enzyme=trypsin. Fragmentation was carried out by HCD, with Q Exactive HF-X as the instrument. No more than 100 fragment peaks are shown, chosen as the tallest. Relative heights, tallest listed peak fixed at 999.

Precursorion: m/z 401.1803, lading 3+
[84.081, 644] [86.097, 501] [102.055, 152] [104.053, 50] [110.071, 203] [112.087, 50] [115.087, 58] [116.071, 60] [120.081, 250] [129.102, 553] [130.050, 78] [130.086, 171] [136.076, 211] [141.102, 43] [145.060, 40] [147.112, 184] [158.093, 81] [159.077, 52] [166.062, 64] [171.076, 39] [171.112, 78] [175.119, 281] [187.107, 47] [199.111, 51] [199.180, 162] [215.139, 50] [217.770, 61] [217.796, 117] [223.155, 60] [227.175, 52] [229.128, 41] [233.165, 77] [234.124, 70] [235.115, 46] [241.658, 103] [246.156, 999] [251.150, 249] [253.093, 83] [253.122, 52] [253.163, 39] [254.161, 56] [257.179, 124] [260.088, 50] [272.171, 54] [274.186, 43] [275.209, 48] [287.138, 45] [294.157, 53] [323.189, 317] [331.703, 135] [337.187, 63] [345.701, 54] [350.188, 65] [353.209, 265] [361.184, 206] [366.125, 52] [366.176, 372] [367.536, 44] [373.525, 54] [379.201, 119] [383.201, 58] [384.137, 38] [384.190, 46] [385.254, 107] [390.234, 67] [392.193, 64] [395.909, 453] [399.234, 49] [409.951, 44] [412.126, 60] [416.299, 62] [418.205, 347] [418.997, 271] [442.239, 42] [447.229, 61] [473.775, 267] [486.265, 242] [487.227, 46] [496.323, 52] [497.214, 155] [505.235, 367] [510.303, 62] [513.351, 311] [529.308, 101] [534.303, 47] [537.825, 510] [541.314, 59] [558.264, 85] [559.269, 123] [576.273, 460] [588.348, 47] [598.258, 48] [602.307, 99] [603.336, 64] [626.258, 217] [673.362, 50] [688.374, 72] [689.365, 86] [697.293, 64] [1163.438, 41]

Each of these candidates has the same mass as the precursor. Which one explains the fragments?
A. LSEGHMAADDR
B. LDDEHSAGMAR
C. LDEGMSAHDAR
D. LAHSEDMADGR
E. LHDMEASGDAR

Choose E, LHDMEASGDAR.

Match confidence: 0.99
Ion assignments: 175.119: y1; 246.156: y2; 361.184: y3; 418.205: y4; 505.235: y5; 253.122: y5(2+); 576.273: y6; 251.150: b2; 366.176: b3; 497.214: b4; 626.258: b5; 697.293: b6; 158.093: y1-NH3; 229.128: y2-NH3; 487.227: y5-H2O; 558.264: y6-H2O; 223.155: a2; 260.088: int SGD; 86.097: imm L/I; 102.055: imm E; 104.053: imm M; 110.071: imm H; 112.087: imm R-NH3